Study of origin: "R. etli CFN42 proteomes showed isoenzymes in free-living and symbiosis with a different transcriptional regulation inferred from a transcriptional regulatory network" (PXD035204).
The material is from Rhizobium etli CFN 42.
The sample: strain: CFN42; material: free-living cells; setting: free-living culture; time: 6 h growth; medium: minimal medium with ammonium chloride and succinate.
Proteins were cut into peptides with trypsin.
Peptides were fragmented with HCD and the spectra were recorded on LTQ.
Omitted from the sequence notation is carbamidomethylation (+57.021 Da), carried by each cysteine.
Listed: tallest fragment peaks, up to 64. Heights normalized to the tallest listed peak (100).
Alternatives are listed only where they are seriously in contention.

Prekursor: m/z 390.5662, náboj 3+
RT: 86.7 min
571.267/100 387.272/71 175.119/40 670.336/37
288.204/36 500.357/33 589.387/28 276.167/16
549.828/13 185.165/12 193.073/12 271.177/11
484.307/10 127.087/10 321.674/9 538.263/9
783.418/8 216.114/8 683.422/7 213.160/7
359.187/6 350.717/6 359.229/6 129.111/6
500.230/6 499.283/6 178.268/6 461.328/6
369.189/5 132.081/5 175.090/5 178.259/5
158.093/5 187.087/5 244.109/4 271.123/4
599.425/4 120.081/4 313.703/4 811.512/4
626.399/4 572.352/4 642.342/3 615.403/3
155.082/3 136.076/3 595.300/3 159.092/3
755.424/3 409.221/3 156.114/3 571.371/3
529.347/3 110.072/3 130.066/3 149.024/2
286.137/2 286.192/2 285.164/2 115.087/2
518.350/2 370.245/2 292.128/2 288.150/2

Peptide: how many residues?
The peptide has 10 residues.

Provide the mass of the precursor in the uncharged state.
Applying (m/z − 1.00728) × 3 yields 1168.677 Da.

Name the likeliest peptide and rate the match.
AMRPDVLVIR - 99%

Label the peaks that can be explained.
ion	m/z
y1	175.119
y2	288.204
y3	387.272
y4	500.357
y5	599.425
y7	811.512
y8^2+	484.307
y9^2+	549.828
b3	359.187
b5	571.267
b5^2+	286.137
b6	670.336
b7	783.418
y1-17	158.093
y2-17	271.177
y3-17	370.245
a2	175.090
a6	642.342
a7	755.424
internal VL-28	185.165
internal VL	213.160
internal MR	288.150
internal RPD	369.189
internal MRPD	500.230